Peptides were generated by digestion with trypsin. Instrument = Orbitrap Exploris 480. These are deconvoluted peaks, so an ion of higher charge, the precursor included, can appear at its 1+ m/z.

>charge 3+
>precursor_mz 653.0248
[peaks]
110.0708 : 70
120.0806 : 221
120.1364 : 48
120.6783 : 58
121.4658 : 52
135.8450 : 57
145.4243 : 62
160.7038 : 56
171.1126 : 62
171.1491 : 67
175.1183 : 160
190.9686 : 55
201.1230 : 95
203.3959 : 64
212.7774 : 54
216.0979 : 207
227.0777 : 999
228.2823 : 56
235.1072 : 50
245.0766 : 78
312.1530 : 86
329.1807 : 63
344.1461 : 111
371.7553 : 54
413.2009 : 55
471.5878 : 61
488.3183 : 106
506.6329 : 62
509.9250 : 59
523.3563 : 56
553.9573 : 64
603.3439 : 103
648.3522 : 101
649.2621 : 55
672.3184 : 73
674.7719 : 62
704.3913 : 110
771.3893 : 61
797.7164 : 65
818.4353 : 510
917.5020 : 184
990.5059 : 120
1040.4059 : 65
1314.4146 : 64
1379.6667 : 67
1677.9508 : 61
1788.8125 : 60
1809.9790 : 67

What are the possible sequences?
SQLVDEVVAVVNTDVITR
How sure: 0.99

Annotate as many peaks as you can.
* 175.12 = y1
* 216.10 = b2
* 312.15 = b3-NH3
* 329.18 = b3
* 344.15 = internal-VDE
* 488.32 = y4
* 603.34 = y5
* 672.32 = b6
* 704.39 = y6
* 771.39 = b7
* 818.44 = y7
* 917.50 = y8

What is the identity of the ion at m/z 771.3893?
Ion: b7. m/z: 771.3893. Corresponds to the first 7 residues (SQLVDEV), charge 1+.